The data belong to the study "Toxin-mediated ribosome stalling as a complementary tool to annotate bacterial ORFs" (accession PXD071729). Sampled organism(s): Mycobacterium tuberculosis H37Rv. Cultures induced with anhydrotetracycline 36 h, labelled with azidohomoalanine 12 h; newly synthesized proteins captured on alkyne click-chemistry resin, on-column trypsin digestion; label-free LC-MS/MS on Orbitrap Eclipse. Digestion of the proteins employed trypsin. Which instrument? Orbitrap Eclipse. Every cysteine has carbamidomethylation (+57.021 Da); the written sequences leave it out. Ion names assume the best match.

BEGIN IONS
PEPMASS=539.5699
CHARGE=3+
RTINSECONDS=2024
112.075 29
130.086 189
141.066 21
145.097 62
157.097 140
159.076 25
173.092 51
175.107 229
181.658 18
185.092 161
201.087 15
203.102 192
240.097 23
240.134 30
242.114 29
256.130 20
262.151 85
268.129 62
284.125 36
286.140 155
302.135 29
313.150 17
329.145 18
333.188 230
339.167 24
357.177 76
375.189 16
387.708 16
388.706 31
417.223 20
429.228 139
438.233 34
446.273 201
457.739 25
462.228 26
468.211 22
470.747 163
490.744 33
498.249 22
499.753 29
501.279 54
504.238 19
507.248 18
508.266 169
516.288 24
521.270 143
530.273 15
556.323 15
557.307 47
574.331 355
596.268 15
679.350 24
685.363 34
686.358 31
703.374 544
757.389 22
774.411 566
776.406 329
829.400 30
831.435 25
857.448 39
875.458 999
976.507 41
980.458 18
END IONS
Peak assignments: 501.279 [y4] | 829.400 [y7]
Shortlist: {"CEYHPTPACPQTR": "60%"}
Neutral mass: 1615.688 Da
Likely interfering peptide: VGM[Oxidation]PYVNQR (2+), giving 157.097 [b2] | 417.223 [y3] | 516.288 [y4] | 679.350 [y5] | 776.406 [y6] | 980.458 [y8]